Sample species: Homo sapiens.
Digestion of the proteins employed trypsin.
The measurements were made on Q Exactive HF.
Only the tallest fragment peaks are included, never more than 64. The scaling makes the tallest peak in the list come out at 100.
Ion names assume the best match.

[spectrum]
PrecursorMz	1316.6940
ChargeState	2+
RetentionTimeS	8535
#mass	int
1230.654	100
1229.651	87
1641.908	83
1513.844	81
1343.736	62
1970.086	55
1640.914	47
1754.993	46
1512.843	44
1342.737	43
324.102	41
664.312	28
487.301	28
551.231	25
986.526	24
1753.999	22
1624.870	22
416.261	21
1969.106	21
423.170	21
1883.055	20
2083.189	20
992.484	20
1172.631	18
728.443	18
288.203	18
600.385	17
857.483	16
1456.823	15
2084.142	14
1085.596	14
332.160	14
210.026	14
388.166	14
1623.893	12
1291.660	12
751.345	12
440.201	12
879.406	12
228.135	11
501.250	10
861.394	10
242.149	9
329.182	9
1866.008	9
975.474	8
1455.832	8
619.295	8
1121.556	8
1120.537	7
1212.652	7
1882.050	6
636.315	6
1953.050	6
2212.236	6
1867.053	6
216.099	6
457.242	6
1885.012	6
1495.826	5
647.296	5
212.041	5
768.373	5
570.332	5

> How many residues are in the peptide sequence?
Its length is 23 residues.

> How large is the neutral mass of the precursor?
2631.373 Da. Working: subtract the proton mass 1.00728 from the m/z, then multiply by 2.

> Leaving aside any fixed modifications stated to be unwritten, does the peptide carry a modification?
Yes, record carbamidomethylation on C2.

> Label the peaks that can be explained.
288.203 -> y2 | 416.261 -> y3 | 487.301 -> y4 | 600.385 -> y5 | 728.443 -> y6 | 857.483 -> y7 | 986.526 -> y8 | 1085.596 -> y9 | 1172.631 -> y10 | 1229.651 -> y11 | 1342.737 -> y12 | 1455.832 -> y13 | 1512.843 -> y14 | 1640.914 -> y15 | 1753.999 -> y16 | 1882.050 -> y17 | 324.102 -> b2 | 423.170 -> b3 | 551.231 -> b4 | 664.312 -> b5 | 751.345 -> b6 | 879.406 -> b7 | 992.484 -> b8 | 1120.537 -> b9 | 1495.826 -> y14-17 | 1623.893 -> y15-17 | 647.296 -> b5-17 | 861.394 -> b7-18 | 975.474 -> b8-17 | 636.315 -> a5 | 216.099 -> int(SQ) | 228.135 -> int(VQ) | 242.149 -> int(QL) | 329.182 -> int(QLS) | 388.166 -> int(C(+57.02)VQ) | 457.242 -> int(QLSQ) | 501.250 -> int(C(+57.02)VQL) | 1230.654 -> y11 M+1 | 1343.736 -> y12 M+1 | 1513.844 -> y14 M+1 | 1641.908 -> y15 M+1 | 1754.993 -> y16 M+1

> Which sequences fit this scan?
YC(+57.02)VQLSQIQGLIGSVEEQLAQLR, probability 99%

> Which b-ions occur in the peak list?
b2, b3, b4, b5, b6, b7, b8 and b9.